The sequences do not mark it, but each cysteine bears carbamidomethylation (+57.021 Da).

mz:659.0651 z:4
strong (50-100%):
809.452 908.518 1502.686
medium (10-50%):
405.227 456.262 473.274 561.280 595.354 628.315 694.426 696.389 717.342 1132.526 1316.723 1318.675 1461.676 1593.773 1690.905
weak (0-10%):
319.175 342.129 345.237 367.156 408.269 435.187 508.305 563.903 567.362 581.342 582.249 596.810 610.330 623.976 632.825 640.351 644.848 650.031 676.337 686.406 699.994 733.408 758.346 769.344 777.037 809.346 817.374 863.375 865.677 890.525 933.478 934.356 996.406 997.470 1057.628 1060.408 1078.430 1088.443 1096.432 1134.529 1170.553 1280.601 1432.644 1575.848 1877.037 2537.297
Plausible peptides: no reliable match
Observed mass: 2632.231 Da

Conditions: The sample originates from Homo sapiens. Cleavage enzyme: trypsin. MS/MS acquired on maXis.